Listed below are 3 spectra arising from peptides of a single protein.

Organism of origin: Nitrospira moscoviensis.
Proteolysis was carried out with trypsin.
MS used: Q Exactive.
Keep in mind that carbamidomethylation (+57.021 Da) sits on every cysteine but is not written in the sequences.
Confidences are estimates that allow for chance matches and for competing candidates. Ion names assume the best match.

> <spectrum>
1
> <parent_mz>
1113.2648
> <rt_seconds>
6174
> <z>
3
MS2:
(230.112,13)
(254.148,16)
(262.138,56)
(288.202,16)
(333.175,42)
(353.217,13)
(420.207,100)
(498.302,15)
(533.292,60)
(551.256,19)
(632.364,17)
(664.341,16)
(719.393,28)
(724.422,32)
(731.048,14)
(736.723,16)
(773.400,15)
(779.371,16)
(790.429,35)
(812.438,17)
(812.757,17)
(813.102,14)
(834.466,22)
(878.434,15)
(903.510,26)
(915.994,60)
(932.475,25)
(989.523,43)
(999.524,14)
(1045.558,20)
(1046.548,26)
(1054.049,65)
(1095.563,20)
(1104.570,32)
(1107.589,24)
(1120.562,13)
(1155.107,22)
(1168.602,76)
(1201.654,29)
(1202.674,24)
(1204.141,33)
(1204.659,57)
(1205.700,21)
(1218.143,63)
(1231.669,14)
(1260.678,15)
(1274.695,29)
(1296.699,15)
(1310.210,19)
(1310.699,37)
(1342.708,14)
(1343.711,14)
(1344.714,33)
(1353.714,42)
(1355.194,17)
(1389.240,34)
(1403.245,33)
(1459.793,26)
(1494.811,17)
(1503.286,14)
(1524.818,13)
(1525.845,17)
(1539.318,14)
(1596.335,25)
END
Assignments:
  262.138 y2 +DK
  333.175 y3 +A
  420.207 y4 +S
  533.292 y5 +L
  632.364 y6 +V
  719.393 y7 +S
  790.429 y8 +A
  903.510 y9 +I
  1231.669 y12 +TQV
  999.524 y26³⁺
  498.302 b4
  724.422 b12²⁺
  834.466 b14²⁺ +GY
  915.994 b15²⁺ +Y
  989.523 b16²⁺ +F
  1054.049 b17²⁺ +E
  1104.570 b18²⁺ +T
  1168.602 b19²⁺ +Q
  1218.143 b20²⁺ +V
  1274.695 b21²⁺ +I
  1310.210 b22²⁺ +A
  1353.714 b23²⁺ +S
  1403.245 b24²⁺ +V
  1459.793 b25²⁺ +L
  1503.286 b26²⁺ +S
  1596.335 b28²⁺ +AD
  773.400 y8-NH3
  1342.708 y13-H2O
  1343.711 y13-NH3
  1095.563 b18-H2O²⁺
  1344.714 b23-H2O²⁺
  1494.811 b26-NH3²⁺
  1107.589 p-NH3³⁺
  230.112 int TQ
Peptide candidates:
* LIDRPLRPLFPEGYYFETQVIASVLSADK 0.99

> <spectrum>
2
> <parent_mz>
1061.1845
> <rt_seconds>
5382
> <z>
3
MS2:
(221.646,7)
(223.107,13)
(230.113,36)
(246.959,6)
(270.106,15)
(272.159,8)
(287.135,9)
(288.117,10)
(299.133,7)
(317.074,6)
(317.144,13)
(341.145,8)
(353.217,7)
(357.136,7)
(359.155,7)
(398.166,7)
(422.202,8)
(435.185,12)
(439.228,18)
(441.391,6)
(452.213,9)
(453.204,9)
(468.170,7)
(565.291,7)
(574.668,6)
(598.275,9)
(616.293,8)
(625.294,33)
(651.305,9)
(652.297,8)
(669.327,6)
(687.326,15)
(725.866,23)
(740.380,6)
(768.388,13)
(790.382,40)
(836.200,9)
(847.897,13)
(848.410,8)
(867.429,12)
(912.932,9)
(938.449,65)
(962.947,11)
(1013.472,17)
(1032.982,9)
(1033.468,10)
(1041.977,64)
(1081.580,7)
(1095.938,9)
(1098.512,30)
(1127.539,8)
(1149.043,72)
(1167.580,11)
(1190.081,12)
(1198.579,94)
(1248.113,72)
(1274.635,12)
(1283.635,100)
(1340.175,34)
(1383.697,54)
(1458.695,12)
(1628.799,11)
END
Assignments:
  439.228 y3 +YTR
  625.294 y5 +GE
  867.429 y7 +LE
  938.449 y8 +A
  725.866 y12²⁺
  790.382 y13²⁺ +E
  847.897 y14²⁺ +D
  962.947 y16²⁺ +TE
  1013.472 y17²⁺ +T
  1041.977 y18²⁺ +G
  1098.512 y19²⁺ +L
  1149.043 y20²⁺ +T
  1198.579 y21²⁺ +V
  1248.113 y22²⁺ +V
  1283.635 y23²⁺ +A
  1340.175 y24²⁺ +L
  1383.697 y25²⁺ +S
  288.117 b3 +GET
  616.293 b6 +QSL
  687.326 b7 +A
  422.202 y3-NH3
  1032.982 y18-H2O²⁺
  1033.468 y18-NH3²⁺
  1190.081 y21-NH3²⁺
  1274.635 y23-H2O²⁺
  270.106 b3-H2O
  398.166 b4-H2O
  598.275 b6-H2O
  669.327 b7-H2O
  768.388 b8-H2O
  1081.580 b11-H2O
  230.113 int TQ
  272.159 int SLA
  299.133 int TQS-H2O
  317.144 int TQS
  341.145 int ETQ-H2O
  359.155 int ETQ
Peptide candidates:
* GETQSLAVVTLGTTEDEQRIDALEGEYTR 0.99

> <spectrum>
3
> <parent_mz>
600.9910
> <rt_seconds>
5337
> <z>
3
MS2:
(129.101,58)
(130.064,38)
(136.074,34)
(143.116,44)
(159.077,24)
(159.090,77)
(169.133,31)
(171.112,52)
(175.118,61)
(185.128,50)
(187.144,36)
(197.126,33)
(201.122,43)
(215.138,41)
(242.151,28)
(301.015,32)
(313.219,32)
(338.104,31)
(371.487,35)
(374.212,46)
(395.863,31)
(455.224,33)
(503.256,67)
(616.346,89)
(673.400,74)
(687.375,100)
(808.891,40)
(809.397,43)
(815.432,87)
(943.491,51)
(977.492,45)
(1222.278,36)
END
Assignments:
  175.118 y1 +R
  374.212 y3 +QA
  503.256 y4 +E
  616.346 y5 +L
  687.375 y6 +A
  815.432 y7 +Q
  943.491 y8 +Q
  171.112 b2 +IG
  143.116 a2
Peptide candidates:
* IGGITTALMQQALEQAR 0.99

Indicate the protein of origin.
Polyribonucleotide nucleotidyltransferase (pnp, A0A0K2GJQ2).

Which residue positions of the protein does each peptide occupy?
LIDRPLRPLFPEGYYFETQVIASVLSADK (92-120), GETQSLAVVTLGTTEDEQRIDALEGEYTR (344-372), IGGITTALMQQALEQAR (509-525).

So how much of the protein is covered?
Residues covered: 75; residues in the protein: 705; coverage: 11%.